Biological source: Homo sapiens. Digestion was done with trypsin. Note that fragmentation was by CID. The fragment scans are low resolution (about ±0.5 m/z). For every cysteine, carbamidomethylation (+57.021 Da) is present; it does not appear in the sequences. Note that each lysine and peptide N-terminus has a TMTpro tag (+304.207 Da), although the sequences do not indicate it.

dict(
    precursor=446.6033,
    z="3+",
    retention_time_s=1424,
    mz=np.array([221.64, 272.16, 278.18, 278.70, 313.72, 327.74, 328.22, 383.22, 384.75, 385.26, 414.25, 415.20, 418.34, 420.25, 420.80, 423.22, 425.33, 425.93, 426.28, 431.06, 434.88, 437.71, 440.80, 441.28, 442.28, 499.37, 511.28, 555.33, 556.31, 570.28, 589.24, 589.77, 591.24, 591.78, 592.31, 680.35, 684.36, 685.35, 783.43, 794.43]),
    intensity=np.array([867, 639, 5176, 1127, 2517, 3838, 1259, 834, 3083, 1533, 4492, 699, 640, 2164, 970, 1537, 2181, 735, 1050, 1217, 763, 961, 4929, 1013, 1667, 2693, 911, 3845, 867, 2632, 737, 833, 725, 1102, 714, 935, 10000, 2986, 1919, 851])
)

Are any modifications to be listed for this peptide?
Negative.

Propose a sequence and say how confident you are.
HIVNANLPR
Conf.: 99%

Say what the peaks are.
221.64 b1++, 272.16 y2+, 278.18 b2++, 327.74 b3++, 384.75 b4++, 385.26 y3+, 414.25 a1+, 420.25 b5++, 440.80 p-H2O+++, 442.28 b1+, 499.37 y4+, 555.33 b2+, 556.31 b2+ 13C, 570.28 y5+, 684.36 y6+, 685.35 y6+ 13C, 783.43 y7+

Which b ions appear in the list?
b1, b2, b3, b4 and b5.

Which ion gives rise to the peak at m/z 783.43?
The peak at m/z 783.43 is the ion y7+, which here means the last 7 residues (VNANLPR), charge 1+.

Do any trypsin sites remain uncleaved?
No missed cleavages.

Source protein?
Zinc finger protein 644 (ZNF644, Q9H582), residues 1287 to 1295.